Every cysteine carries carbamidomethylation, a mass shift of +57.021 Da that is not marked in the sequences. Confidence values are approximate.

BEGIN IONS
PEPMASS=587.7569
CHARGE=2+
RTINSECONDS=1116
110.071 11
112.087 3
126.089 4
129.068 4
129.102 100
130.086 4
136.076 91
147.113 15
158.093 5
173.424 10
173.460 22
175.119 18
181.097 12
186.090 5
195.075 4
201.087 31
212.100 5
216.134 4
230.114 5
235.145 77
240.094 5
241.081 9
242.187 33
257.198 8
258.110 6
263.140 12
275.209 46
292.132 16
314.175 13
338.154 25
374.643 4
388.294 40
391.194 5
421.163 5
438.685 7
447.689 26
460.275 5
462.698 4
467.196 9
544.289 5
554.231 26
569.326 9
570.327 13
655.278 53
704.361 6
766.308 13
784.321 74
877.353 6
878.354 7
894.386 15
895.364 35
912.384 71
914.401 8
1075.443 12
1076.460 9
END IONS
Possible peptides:
1) VYQETSEM[Dioxidation]R: fairly high, 90%
PTMs: dioxidation on M8; Theoretical neutral mass: 1173.4972 Da; Precursor error: +1.7 ppm; From protein: Myeloid leukemia factor 2 (Mlf2, Q99KX1); Residues: 119-127; Protein's organism: Mus musculus; Measured neutral mass: 1173.499 Da
Ion assignments: 112.087 = immonium R-NH3; 136.076 = immonium Y; 158.093 = y1-NH3; 175.119 = y1; 230.114 = internal QE-CO; 235.145 = a2; 258.110 = internal QE; 263.140 = b2; 292.132 = internal YQ; 338.154 = y2; 391.194 = b3; 447.689 = y7-H2O 2+; 467.196 = y3; 554.231 = y4; 655.278 = y5; 766.308 = y6-H2O; 784.321 = y6; 894.386 = y7-H2O; 895.364 = y7-NH3; 912.384 = y7; 1075.443 = y8

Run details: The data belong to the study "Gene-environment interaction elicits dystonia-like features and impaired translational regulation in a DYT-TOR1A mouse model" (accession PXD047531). Species of origin: Mus musculus. Sample details: material: cerebral cortex; treatment: naive (no nerve injury); fraction: 5. Cleaved with trypsin. The instrument in this experiment was Orbitrap Fusion; ions were fragmented by HCD.